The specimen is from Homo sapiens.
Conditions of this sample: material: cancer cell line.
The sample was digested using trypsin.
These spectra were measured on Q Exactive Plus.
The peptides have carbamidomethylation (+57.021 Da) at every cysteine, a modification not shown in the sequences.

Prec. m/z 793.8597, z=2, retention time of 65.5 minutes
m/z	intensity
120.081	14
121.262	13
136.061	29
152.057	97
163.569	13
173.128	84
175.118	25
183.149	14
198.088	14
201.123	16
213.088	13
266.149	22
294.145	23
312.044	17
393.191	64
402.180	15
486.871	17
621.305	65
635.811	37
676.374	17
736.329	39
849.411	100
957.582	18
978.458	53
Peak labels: 175.118 is y1 +R, 393.191 is y3 +SM, 621.305 is y5 +LD, 736.329 is y6 +D, 849.411 is y7 +I, 978.458 is y8 +E, 201.123 is b2 +TV, 173.128 is a2
Match: TVQS(ph)LEIDLDSMR (98%)
Modifications: phosphorylation on S4
Elemental formula: C62H108N17O27PS
Calculated mass: 1585.7059 Da
Precursor mass error: -0.7 ppm
Backbone bonds with an ion: 7 of 12
Protein: Keratin, type I cytoskeletal 18 (KRT18, P05783)
Location: 302-314
Precursor neutral mass: 1585.705 Da
Residues the ladder does not order: T1-V2, Q3-L5, L9-D10, S11-M12